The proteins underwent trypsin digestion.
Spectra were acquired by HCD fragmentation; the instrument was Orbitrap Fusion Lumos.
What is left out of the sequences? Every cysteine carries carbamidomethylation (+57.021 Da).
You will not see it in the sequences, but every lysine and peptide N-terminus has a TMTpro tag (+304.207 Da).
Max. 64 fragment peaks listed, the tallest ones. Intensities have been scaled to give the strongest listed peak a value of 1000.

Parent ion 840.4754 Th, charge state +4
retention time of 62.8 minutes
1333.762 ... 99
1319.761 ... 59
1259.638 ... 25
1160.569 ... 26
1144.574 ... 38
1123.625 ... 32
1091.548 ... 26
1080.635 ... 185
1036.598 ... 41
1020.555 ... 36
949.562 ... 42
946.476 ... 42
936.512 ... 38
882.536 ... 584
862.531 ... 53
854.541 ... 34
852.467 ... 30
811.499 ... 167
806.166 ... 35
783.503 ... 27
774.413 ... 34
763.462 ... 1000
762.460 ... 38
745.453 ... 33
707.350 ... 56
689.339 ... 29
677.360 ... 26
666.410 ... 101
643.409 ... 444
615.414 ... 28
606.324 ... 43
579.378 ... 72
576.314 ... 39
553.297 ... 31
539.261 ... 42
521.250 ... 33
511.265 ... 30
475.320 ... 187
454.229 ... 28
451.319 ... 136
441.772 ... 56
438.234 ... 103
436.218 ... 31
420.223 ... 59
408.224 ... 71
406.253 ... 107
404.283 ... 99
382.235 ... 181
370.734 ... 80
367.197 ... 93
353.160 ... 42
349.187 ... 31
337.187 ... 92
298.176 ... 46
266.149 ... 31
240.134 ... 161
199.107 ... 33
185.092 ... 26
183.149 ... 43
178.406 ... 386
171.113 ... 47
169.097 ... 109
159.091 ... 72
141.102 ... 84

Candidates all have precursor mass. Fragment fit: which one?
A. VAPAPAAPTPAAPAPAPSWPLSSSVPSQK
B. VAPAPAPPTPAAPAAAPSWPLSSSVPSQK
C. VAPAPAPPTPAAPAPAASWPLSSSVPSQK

Select A (VAPAPAAPTPAAPAPAPSWPLSSSVPSQK).

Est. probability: 0.99
Matched peaks:
ion	m/z
y4	763.462
b7	882.536
b4	643.409
b2	475.320
b9	1080.635
y4++	382.235
b6	811.499
internal APA	240.134
y1	451.319
internal AP	169.097
internal PAAPT	438.234
y3	666.410
b1	404.283
y10	1333.762
internal APTP	367.197
internal APAP	337.187
internal AP-CO	141.102
y2	579.378
immonium W	159.091
internal PAPAA	408.224
b12	1319.761
y5	862.531
internal PT-CO	171.113
internal PLS	298.176
internal PAPSW	539.261
y6	949.562
y7	1036.598
y15++	936.512
y17++	1020.555
a7	854.541
y4-H2O	745.453
internal PT	199.107
y8	1123.625
internal PAP	266.149
y13++	852.467
a4	615.414
a6	783.503
internal PS	185.092